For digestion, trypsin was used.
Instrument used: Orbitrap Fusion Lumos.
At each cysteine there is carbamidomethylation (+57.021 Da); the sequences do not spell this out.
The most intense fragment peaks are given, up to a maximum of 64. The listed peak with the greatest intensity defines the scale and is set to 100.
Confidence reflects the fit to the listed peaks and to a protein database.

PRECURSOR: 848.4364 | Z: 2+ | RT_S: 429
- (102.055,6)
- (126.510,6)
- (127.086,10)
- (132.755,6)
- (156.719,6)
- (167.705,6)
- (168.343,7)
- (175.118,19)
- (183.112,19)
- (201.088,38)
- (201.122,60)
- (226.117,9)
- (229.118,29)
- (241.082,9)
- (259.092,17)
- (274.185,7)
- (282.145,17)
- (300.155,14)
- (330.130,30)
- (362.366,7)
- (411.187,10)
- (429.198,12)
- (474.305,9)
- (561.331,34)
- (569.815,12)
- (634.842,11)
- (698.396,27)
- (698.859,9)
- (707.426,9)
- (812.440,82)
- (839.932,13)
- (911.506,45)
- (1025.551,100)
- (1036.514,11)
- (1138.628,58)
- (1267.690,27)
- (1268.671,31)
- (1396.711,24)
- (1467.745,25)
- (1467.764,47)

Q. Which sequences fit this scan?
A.
#1 EVAEELNVNHSTVVR [near certain]

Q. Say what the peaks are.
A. 102.055 = a_1, 175.118 = y_1, 201.088 = int AE, 201.122 = a_2, 229.118 = b_2, 241.082 = int EE-H2O, 259.092 = int EE, 274.185 = y_2, 282.145 = b_3-H2O, 300.155 = b_3, 330.130 = int AEE, 411.187 = b_4-H2O, 429.198 = b_4, 474.305 = y_4, 561.331 = y_5, 569.815 = y_10++, 698.396 = y_6, 698.859 = y_12++, 812.440 = y_7, 839.932 = precursor-NH3++, 911.506 = y_8, 1025.551 = y_9, 1138.628 = y_10, 1267.690 = y_11, 1396.711 = y_12, 1467.764 = y_13

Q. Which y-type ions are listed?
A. y1, y2, y4, y5, y6, y7, y8, y9, y10, y11, y12 and y13.

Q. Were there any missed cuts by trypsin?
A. None were missed.

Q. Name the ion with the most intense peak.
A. It is y_9 at m/z 1025.551: the last 9 residues (NVNHSTVVR), charge 1+.

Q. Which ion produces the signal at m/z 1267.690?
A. That's y_11 at m/z 1267.690, in other words the last 11 residues (ELNVNHSTVVR), charge 1+.